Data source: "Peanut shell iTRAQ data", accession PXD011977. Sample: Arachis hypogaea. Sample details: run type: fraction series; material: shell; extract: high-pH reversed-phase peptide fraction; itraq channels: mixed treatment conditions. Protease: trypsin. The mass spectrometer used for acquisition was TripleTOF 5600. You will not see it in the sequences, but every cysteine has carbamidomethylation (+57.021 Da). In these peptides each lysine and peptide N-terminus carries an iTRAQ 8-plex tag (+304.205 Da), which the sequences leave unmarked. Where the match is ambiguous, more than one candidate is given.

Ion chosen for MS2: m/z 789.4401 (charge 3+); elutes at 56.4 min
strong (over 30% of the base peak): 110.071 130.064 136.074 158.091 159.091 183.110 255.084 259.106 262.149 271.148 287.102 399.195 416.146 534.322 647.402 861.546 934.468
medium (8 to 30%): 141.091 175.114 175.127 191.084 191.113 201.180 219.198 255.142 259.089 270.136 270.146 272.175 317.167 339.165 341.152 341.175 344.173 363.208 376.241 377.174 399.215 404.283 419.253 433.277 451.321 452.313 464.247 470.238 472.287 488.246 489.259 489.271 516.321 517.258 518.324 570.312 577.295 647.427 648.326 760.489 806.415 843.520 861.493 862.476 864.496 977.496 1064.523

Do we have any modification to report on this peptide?
The answer is yes: deamidation on N18.

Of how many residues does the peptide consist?
20 residues long.

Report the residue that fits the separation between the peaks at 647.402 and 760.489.
They sit 113.087 apart, and that matches leucine or isoleucine (L/I) (residue mass 113.084).

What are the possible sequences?
ASALLTVQTLSSELASLN[+0.9840]SR (near certain, 98%)

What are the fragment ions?
y2 = 262.149, b4 = 647.402, b3 = 534.322, b6 = 861.546, y1-NH3 = 158.091, b5 = 760.489, y3 = 377.174, y5 = 577.295, b6-H2O = 843.520, y10 = 1064.523, y6 = 648.326, y9 = 977.496